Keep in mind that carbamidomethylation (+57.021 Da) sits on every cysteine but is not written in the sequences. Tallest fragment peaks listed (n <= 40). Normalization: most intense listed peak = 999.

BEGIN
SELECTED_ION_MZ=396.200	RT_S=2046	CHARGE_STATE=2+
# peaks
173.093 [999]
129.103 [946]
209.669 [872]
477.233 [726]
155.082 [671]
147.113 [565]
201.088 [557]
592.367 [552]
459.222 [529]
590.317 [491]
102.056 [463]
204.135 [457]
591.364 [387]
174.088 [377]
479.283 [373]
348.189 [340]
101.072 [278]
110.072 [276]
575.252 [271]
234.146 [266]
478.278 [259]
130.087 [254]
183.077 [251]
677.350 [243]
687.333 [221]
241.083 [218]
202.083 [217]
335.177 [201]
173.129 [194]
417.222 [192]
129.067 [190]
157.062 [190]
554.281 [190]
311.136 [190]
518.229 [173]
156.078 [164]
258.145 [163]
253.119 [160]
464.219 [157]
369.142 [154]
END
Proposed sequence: NSIENSK
Estimated confidence: 99%
Modified residues: none
Explained intensity: 38%
Backbone bonds with an ion: 6 of 6
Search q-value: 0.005
Organism: Drosophila melanogaster
Measured neutral mass: 790.385 Da
Annotation: imm(E) 102.056, y1-H2O 129.103, y1-NH3 130.087, y1 147.113, a2 174.088, b2 202.083, y2 234.146, y3 348.189, y4-H2O 459.222, y4 477.233, y5 590.317, y6 677.350

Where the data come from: The sample is from Drosophila melanogaster. Enzyme used for proteolysis: trypsin. The method of fragmentation was HCD.